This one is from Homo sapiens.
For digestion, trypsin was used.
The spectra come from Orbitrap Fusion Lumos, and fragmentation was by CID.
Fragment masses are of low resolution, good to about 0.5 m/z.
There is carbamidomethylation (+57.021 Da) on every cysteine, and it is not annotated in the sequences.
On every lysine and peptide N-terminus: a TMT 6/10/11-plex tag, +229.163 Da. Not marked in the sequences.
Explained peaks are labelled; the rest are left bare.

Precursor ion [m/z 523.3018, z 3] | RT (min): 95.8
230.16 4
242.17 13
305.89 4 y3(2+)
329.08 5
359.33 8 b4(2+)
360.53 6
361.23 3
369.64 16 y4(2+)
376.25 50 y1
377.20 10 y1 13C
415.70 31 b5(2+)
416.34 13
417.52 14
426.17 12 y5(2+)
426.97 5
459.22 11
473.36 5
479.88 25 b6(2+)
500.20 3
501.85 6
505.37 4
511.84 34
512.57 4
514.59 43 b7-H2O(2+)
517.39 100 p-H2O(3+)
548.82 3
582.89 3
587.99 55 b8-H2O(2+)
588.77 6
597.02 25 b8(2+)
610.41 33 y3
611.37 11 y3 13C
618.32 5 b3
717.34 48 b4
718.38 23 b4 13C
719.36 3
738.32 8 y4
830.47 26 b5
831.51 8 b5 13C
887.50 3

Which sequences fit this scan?
DCLVLQSFK
Certainty: 99%
Not ruled out: none close

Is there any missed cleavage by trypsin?
No missed cleavages.

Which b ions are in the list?
b3, b4, b5, b6 and b8.

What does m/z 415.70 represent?
The peak at m/z 415.70 belongs to b5(2+), i.e. the first 5 residues (DCLVL), charge 2+.

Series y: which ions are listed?
y1, y3, y4 and y5.